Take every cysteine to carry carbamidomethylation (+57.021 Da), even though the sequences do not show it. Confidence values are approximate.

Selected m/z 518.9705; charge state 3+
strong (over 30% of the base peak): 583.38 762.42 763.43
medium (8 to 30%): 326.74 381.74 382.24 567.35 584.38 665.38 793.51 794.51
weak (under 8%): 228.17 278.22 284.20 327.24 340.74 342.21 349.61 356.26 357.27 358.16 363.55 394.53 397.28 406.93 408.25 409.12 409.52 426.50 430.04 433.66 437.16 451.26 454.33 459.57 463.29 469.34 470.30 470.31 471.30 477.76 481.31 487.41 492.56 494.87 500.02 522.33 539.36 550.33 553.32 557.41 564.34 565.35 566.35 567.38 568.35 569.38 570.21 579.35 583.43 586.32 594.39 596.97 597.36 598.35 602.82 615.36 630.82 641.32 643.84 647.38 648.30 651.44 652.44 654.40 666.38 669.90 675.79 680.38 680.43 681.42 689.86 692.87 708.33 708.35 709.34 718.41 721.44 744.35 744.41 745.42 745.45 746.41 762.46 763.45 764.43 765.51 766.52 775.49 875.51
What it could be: {"NIKNIPIPTLREF": "high"}
Modifications: none
Formula: C72H119N19O19
Monoisotopic mass: 1553.8930 Da
Precursor mass error: -2.1 ppm
Cleavages seen: 8 of 12
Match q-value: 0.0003
Source protein: Tropomodulin-2 (TMOD2, Q9NZR1)
Specificity: one end was not made by the enzyme
Residues whose order the peaks leave open: N1-I2, L10-F13
Peak annotations:
ion	m/z
y4	564.34
y5	665.38
y6	762.42
y6++	381.74
y7	875.51
b2	228.17
b3	356.26
b4	470.30
b5	583.38
b6	680.43
b6++	340.74
b7	793.51
b7++	397.28
y5 isotope	666.38

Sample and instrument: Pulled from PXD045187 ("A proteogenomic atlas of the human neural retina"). The sample analysed here came from Homo sapiens. Protease: chymotrypsin. The mass spectrometer was timsTOF Pro 2. Low-resolution MS/MS; allow 0.5 m/z on fragment masses.